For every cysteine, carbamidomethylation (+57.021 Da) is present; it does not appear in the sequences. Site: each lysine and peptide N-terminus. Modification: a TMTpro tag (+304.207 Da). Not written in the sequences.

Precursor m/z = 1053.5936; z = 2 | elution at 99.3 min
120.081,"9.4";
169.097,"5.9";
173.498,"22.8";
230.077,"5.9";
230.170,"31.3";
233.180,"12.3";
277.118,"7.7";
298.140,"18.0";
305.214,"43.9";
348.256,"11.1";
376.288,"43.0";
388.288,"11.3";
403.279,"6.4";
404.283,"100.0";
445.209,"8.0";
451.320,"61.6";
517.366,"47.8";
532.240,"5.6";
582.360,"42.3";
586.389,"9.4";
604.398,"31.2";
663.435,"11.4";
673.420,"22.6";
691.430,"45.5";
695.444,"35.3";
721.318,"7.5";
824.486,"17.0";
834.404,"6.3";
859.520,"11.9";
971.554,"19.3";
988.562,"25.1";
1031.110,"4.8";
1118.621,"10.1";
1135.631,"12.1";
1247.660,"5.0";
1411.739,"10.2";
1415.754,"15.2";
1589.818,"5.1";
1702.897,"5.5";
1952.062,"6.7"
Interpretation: VLSSPAEFFELMK [very high, 99%]
Modifications: only the fixed ones | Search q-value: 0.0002 | Protein match: CDP-diacylglycerol--glycerol-3-phosphate 3-phosphatidyltransferase (Pgs1, A6HL41) | Species: Rattus norvegicus | Observed mass: 2105.173 Da | Residues whose order the peaks leave open: P5-A6
Peak labels:
120.081,"9.4" (F immonium);
169.097,"5.9" (int(PA));
173.498,"22.8" (unknown);
230.077,"5.9" (unknown);
230.170,"31.3" (unknown);
233.180,"12.3" (unknown);
277.118,"7.7" (int(EF));
298.140,"18.0" (int(PAE));
305.214,"43.9" (tag ion);
348.256,"11.1" (unknown);
376.288,"43.0" (a1+);
388.288,"11.3" (unknown);
403.279,"6.4" (unknown);
404.283,"100.0" (b1+);
445.209,"8.0" (int(PAEF));
451.320,"61.6" (y1+);
517.366,"47.8" (b2+);
532.240,"5.6" (unknown);
582.360,"42.3" (y2+);
586.389,"9.4" (b3-H2O+);
604.398,"31.2" (b3+);
663.435,"11.4" (a4+);
673.420,"22.6" (b4-H2O+);
691.430,"45.5" (b4+);
695.444,"35.3" (y3+);
721.318,"7.5" (int(PAEFFE));
824.486,"17.0" (y4+);
834.404,"6.3" (unknown);
859.520,"11.9" (b6+);
971.554,"19.3" (y5+);
988.562,"25.1" (b7+);
1031.110,"4.8" (unknown);
1118.621,"10.1" (y6+);
1135.631,"12.1" (b8+);
1247.660,"5.0" (y7+);
1411.739,"10.2" (b10+);
1415.754,"15.2" (y9+);
1589.818,"5.1" (y11+);
1702.897,"5.5" (y12+);
1952.062,"6.7" (unknown)

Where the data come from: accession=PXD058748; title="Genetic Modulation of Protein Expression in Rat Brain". Sample: Rattus norvegicus. The sample: material: whole brain. The peptides come from proteins digested with trypsin. Fragmentation was carried out by HCD, with Orbitrap Fusion as the instrument.